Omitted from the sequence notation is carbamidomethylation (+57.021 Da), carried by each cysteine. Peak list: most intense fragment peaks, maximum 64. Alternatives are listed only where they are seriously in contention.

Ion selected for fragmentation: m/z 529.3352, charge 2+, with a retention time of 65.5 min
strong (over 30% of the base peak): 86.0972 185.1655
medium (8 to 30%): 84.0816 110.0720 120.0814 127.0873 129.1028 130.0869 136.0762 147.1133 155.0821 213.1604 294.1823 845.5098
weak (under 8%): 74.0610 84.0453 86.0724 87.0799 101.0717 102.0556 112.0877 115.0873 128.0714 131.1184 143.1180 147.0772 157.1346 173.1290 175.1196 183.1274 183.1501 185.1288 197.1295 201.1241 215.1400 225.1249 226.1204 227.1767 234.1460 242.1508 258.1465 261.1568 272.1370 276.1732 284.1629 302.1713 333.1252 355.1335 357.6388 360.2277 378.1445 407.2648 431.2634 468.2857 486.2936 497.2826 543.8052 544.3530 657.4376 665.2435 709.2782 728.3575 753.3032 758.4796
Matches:
1. VLSTLLAVNK (confident, 99%)
Modifications: none; Molecular formula: C48H88N12O14; Mass error: +1.5 ppm; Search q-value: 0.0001; Protein: Rho guanine nucleotide exchange factor 6 (ARHGEF6, Q15052); Location: 99-108; Organism: Homo sapiens; Order not shown by the fragments: V1-L2
Peaks accounted for: [(86.0972, "imm. L/I"), (185.1655, "a2"), (84.0816, "imm. K-NH3"), (129.1028, "y1-H2O"), (147.1133, "y1"), (213.1604, "b2"), (845.5098, "y8"), (130.0869, "y1-NH3"), (261.1568, "y2"), (431.2634, "y4"), (544.3530, "y5"), (201.1241, "int LS"), (360.2277, "y3"), (284.1629, "int LST-H2O"), (657.4376, "y6"), (173.1290, "int LS-CO"), (302.1713, "int LST"), (74.0610, "imm. T"), (758.4796, "y7"), (185.1288, "int LA"), (197.1295, "int TL-H2O"), (157.1346, "int LA-CO"), (215.1400, "int TL"), (227.1767, "int LL")]

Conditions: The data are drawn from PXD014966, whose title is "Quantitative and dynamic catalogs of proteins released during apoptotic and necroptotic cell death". Species sampled: Homo sapiens. Conditions of this sample: time: 7 h; method: label-free. Digestion protease: trypsin. Peptide fragmentation: HCD.